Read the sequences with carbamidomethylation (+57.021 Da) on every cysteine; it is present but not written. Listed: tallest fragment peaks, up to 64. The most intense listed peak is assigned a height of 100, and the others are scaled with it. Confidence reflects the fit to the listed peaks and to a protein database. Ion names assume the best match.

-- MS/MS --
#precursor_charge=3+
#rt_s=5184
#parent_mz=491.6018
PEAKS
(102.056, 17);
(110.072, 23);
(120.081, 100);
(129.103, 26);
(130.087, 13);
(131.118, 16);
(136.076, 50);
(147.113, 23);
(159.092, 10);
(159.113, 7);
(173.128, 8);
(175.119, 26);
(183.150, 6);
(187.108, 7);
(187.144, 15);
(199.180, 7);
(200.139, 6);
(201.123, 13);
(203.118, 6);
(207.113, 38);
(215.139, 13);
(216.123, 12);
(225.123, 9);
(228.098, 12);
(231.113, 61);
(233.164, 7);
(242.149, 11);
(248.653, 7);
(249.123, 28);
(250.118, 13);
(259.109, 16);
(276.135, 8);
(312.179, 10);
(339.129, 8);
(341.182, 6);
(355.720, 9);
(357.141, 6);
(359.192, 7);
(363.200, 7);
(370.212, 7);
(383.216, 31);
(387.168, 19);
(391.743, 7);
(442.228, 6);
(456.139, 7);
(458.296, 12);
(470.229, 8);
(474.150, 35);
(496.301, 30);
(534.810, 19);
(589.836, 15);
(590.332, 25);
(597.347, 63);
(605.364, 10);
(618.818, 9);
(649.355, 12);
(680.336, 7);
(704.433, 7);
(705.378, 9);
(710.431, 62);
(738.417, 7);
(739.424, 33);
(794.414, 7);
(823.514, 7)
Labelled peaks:
102.06,a(1)
110.07,imm(H)
120.08,imm(F)
175.12,y(1)
187.14,int(TI-CO)
215.14,int(TI)
248.65,y(4) 2+
249.12,a(2)
259.11,b(2)-H2O
276.14,int(FQ)
312.18,y(2)
355.72,y(6) 2+
359.19,int(GSTI)
383.22,y(3)
387.17,b(3)-H2O
496.30,y(4)
534.81,y(10) 2+
589.84,y(11)-H2O 2+
590.33,y(11)-NH3 2+
597.35,y(5)
710.43,y(6)
823.51,y(7)
Assignment: EFQGSTILTIAHR
Certainty: 0.99
Alternatives: none
Molecular formula: C65H105N19O20; Precursor error: +3.6 ppm; Share of listed intensity explained: 49%; Cleavages seen: 8 of 12; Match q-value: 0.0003; Source protein: ATP-dependent bile acid permease (YBT1, P32386); Residues: 1584-1596; Protein's organism: Saccharomyces cerevisiae; Neutral mass: 1471.784 Da

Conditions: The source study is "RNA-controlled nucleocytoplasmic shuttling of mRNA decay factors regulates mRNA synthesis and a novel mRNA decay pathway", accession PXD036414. The sample was taken from Saccharomyces cerevisiae. Recorded for this sample: treatment: anti-FLAG pull-down (bait Xrn1-FLAG); extract: SDS-PAGE in-gel tryptic digest. Digestion of the proteins employed trypsin. Instrument: Q Exactive; fragmentation: HCD.